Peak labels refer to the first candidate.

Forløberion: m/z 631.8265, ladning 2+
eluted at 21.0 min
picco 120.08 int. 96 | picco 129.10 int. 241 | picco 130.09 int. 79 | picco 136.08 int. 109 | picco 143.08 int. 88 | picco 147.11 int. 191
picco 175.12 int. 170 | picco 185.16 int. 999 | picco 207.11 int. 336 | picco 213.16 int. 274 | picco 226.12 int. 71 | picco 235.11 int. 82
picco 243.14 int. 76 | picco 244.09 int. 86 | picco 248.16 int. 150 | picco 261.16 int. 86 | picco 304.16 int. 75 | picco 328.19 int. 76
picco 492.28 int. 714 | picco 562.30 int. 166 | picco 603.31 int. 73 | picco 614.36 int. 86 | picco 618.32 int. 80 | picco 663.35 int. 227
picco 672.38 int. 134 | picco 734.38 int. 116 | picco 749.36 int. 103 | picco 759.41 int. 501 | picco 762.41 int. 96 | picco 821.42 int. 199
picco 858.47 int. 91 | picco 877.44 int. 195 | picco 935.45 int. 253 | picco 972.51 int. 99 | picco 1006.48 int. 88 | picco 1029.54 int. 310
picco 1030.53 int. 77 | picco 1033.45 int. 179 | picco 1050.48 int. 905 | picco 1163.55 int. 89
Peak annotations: 147.11 [y1 +K]; 248.16 [y2 +T]; 492.28 [y4 +PF]; 734.38 [y6 +NQ]; 821.42 [y7 +S]; 935.45 [y8 +N]; 1050.48 [y9 +D]; 213.16 [b2 +VL]; 328.19 [b3 +D]; 129.10 [y1-H2O]; 130.09 [y1-NH3]; 603.31 [y5-NH3]; 1033.45 [y9-NH3]; 185.16 [a2]; 226.12 [QP internal]; 120.08 [Imm-F]
Putative IDs:
1) VLDNSNQPFTK | probable
PTMs: none | Formula: C55H87N15O19 | Mass error: +6.5 ppm | Intensity explained: 57% | Bond coverage: 7 of 10 | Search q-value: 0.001 | Precursor neutral mass: 1261.638 Da

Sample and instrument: The enzyme used for digestion was trypsin. Acquired with HCD fragmentation.